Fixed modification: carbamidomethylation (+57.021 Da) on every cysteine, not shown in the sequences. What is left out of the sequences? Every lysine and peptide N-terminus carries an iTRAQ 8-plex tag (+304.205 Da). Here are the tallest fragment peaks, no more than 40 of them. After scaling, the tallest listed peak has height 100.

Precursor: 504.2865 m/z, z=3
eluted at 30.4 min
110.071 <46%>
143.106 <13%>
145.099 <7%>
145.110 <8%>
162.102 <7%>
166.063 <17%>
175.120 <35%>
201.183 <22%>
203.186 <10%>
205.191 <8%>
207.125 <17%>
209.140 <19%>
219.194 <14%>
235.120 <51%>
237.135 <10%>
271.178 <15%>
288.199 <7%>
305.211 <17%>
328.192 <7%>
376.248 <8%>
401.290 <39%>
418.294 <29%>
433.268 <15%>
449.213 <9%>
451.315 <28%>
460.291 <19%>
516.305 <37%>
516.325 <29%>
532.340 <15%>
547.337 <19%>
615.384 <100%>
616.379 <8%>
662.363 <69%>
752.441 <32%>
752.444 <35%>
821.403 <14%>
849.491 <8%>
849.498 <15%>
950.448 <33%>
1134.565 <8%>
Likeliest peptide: LEDPHVDIIR
How sure: 99%
PTMs: only the fixed ones | Molecular formula: C60[13C]7H111N18[15N]O20 | Theoretical neutral mass: 1509.8458 Da | Explained intensity: 62% | Backbone bonds with an ion: 9 of 9 | Protein: Transmembrane protein 43 (TMEM43, A0ABI7XBY5) | Protein's organism: Felis catus | Order taken from the database: none
Ions assigned: 110.071 (imm. H) | 175.120 (y1) | 207.125 (PH-CO internal) | 209.140 (HV-CO internal) | 235.120 (PH internal) | 237.135 (HV internal) | 271.178 (y2-NH3) | 288.199 (y2) | 305.211 (whole tag) | 401.290 (y3) | 418.294 (b1) | 449.213 (DPHV internal) | 516.305 (y4) | 547.337 (b2) | 615.384 (y5) | 662.363 (b3) | 752.441 (y6) | 849.491 (y7)

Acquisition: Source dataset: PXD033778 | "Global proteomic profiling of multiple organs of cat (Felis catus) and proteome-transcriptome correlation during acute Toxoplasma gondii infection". Sampled organism(s): Felis catus. Sample details: time: 7 days post-infection. Protein digestion was performed with trypsin. The data come from TripleTOF 5600.